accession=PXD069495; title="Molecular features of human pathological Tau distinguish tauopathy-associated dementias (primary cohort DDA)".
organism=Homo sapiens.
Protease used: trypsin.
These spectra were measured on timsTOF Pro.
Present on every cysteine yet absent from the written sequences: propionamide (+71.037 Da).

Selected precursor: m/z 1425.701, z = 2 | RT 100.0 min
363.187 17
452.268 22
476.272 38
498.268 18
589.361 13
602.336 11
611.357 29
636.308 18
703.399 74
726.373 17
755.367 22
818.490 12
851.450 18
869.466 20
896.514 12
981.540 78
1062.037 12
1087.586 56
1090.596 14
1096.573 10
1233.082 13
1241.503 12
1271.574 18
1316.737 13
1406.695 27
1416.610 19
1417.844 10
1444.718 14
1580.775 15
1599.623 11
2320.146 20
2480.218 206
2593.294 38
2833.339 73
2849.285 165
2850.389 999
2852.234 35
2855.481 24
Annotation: 363.19: y3, 476.27: y4, 589.36: y5, 703.40: y6, 1087.59: y9, 1444.72: y12, 2480.22: y20, 2593.29: y21, 755.37: b6, 981.54: b8, 1096.57: b9, 1406.70: b11, 636.31: b5-H2O, 2850.39: parent, 498.27: int IPWT, 611.36: int PWTLI
Assignment: EQIPWTLIDFYDNQPCINLIESK 99%
Mods: only the fixed ones; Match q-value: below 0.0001; Protein: Unconventional myosin-Va (MYO5A, Q9Y4I1); Location: 480-502; Organism: Homo sapiens; Order not fixed by the main ion series: E1-Q2, P4-T6, F10-Y11, D12-Q14, P15-I17, E21-K23